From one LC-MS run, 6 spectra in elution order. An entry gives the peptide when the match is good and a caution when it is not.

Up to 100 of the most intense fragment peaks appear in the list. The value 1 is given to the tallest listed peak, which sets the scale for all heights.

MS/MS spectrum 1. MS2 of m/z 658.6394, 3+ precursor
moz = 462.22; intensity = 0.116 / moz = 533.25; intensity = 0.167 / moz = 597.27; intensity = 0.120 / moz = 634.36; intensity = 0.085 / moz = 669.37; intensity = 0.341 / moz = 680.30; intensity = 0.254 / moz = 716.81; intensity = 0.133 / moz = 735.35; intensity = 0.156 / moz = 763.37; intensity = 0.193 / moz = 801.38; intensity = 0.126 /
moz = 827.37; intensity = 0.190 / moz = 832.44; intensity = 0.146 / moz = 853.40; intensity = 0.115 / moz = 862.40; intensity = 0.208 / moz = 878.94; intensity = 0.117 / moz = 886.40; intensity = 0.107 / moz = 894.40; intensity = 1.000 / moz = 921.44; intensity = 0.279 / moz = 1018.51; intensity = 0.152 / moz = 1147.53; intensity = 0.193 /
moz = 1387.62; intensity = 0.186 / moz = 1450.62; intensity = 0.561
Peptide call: SVVTHPQDGPEFM[+15.9949]AEDAK
Estimated probability: 90%
Modified residues: oxidation on M13 | Molecular formula: C84H128N22O31S | Bonds covered: 8 of 17 | Precursor neutral mass: 1972.896 Da | Peptide ends: one end was not made by the enzyme
Peak identities:
y4 462.22
y5 533.25
y6 680.30
y7 827.37
y13 1450.62
y16^2 894.40
b9 921.44
b10 1018.51
b11 1147.53
y13-18^2 716.81
y16-64^2 862.40

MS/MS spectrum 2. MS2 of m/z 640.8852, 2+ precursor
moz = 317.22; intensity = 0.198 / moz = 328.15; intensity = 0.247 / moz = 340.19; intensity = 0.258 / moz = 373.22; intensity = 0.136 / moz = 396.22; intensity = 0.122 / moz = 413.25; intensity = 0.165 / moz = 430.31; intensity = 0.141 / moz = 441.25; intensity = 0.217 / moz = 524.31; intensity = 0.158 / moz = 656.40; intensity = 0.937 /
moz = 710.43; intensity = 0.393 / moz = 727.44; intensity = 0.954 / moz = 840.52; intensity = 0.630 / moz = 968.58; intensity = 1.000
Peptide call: LGAAGAIAPEILGK
Estimated probability: 90%
Modified residues: none | Molecular formula: C58H101N15O17 | Bonds covered: 6 of 13 | Precursor neutral mass: 1279.756 Da | Peptide ends: one end was not made by the enzyme
Peak identities:
y3 317.22
y4 430.31
y6 656.40
y7 727.44
y8 840.52
y10 968.58
b6 441.25
a6 413.25
int. PEI 340.19

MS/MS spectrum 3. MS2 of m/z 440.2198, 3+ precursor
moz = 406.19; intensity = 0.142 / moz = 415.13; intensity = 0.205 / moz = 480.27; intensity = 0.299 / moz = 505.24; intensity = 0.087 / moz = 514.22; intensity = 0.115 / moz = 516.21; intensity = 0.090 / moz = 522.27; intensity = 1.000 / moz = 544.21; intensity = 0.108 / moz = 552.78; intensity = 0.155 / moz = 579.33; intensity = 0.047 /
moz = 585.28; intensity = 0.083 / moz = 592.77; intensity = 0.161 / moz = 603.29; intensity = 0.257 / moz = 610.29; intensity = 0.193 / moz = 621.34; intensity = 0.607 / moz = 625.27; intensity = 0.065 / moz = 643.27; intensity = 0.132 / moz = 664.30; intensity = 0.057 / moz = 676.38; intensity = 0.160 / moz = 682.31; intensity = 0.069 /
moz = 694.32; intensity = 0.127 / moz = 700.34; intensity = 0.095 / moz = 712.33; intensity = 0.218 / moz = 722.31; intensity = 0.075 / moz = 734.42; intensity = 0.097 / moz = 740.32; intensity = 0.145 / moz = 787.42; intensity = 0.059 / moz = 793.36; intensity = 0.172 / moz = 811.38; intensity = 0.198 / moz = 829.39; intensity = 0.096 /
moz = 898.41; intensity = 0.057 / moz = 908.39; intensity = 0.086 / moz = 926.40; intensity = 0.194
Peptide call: VDFKEPVWFK and an aluminium ion in place of three protons (+23.958 Da), position not fixed by the fragments
Estimated probability: 90%
From protein: Chlorophyll a-b binding protein 3, chloroplastic (LHCB3, Q9S7M0) | Precursor neutral mass: 1317.638 Da
Peak identities:
y3 480.27
y4 579.33
y5 676.38
y6 829.39
y8^2 552.78
y9^2 610.29
b5 643.27
b6 740.32
y6-18 811.38
y6-18^2 406.19
b6-18 722.31
a6 712.33

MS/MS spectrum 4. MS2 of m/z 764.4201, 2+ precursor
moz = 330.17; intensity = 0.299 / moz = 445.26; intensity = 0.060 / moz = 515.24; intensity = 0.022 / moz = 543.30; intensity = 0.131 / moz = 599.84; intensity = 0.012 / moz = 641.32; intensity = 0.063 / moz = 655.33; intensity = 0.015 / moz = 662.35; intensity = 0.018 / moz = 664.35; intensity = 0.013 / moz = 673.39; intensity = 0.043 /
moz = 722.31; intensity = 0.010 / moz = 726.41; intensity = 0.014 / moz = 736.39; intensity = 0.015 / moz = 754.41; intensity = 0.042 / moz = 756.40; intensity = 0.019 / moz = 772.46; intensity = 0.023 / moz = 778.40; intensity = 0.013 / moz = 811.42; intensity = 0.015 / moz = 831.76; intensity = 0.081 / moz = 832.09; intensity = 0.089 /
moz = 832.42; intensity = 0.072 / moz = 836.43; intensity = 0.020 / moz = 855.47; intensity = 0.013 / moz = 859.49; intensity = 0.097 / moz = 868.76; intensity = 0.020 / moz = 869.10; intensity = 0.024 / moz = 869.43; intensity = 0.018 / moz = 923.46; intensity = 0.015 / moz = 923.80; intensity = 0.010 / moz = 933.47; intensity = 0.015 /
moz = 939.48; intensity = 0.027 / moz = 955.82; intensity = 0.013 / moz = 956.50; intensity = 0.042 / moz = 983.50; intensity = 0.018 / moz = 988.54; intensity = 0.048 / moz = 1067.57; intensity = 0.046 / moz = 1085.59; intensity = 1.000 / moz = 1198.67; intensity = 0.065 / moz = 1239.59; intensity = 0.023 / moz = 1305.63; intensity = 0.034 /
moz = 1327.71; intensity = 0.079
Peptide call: SIEIPESVEVLGQK
Estimated probability: 99%
Modified residues: none | Molecular formula: C67H114N16O24 | Bonds covered: 7 of 13 | Precursor neutral mass: 1526.826 Da | Peptide ends: one end was not made by the enzyme
Peak identities:
y6 673.39
y7 772.46
y8 859.49
y9 988.54
y10 1085.59
y10^2 543.30
y11 1198.67
y11^2 599.84
y12 1327.71
y12^2 664.35
b3 330.17
y10-18 1067.57
int. PESVEV 641.32

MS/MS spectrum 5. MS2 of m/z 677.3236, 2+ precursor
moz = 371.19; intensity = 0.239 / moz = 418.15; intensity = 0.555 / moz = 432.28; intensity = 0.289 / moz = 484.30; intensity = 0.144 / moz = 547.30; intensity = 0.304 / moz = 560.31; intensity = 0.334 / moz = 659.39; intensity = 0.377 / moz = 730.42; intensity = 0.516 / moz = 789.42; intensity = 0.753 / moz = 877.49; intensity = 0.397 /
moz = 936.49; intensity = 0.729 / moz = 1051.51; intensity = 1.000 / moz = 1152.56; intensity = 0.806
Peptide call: NSTDFIEDWVK
Estimated probability: 90%
Modified residues: none | Molecular formula: C61H88N14O21 | Bonds covered: 4 of 10 | Precursor neutral mass: 1352.633 Da | Peptide ends: one end was not made by the enzyme
Peak identities:
y6 789.42
y7 936.49
y8 1051.51
y9 1152.56

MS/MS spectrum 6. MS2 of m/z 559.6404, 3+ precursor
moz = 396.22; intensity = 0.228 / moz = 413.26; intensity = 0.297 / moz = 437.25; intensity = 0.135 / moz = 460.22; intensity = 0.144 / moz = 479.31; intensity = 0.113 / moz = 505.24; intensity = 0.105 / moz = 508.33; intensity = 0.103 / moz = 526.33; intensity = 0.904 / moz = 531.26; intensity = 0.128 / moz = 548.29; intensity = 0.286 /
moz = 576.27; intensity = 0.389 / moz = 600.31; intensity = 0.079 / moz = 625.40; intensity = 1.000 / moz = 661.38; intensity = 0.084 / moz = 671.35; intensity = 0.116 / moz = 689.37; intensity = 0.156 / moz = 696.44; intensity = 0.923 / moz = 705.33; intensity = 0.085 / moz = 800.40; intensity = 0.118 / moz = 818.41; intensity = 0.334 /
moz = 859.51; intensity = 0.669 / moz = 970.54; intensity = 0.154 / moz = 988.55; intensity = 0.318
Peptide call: unassigned
Precursor neutral mass: 1675.899 Da

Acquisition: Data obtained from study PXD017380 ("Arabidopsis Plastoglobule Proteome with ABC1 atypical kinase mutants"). organism=Arabidopsis thaliana. Enzyme: trypsin. The peptides were measured on Q Exactive.